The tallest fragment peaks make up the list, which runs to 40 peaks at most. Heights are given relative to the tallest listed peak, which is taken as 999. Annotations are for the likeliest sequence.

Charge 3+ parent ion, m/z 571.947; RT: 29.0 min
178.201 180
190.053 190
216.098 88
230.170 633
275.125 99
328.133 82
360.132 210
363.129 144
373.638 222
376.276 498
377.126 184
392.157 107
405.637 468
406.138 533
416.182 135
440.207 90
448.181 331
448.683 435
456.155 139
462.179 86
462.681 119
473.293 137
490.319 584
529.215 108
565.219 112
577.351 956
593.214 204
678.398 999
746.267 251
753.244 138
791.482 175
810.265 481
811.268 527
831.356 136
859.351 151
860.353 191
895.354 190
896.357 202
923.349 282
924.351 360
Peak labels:
- y1 +K[TMT6plex], 376.28
- y2 +N, 490.32
- y3 +S, 577.35
- y4 +T, 678.40
- y5 +I, 791.48
- b1 +[Acetyl]-M[Oxidation], 190.05
- b3 +EH, 456.16
- b4 +H, 593.21
- b5 +C[Carbamidomethyl], 753.24
- b5++, 377.13
- b6 +G, 810.27
- b6++, 405.64
- b7 +L, 923.35
- b7++, 462.18
- y2-NH3, 473.29
- b3-CH4SO, 392.16
- b4-CH4SO, 529.22
- b6-CH4SO, 746.27
- b7-CH4SO, 859.35
- a4, 565.22
- a7, 895.35
- int. HH, 275.13
- intact tag, 230.17
- a7 13C, 896.36
Putative peptide: [Acetyl]-M[Oxidation]EHHC[Carbamidomethyl]GLITSNK[TMT6plex] (0.99)
Elemental formula: C68[13C]4H117N20[15N]O23S2
Calculated mass: 1712.8177 Da
Explained intensity: 66%
Cleavages seen: 10 of 11
From protein: von Willebrand factor A domain-containing protein 5A (Vwa5a, Q99KC8)
Location: 1-12
Organism: Mus musculus
Residues the ladder does not order: E2-H3

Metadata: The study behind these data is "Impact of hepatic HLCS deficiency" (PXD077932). The sample was prepared from Mus musculus. Conditions of this sample: run type: fraction series; material: liver; genotype: Hlcs floxed; time: 24 h fasted; tmt mix: eGFP-injected control and iCre-injected Hlcs liver knockout; fraction: 21. Digest: trypsin. Measured on Orbitrap Fusion Lumos (HCD).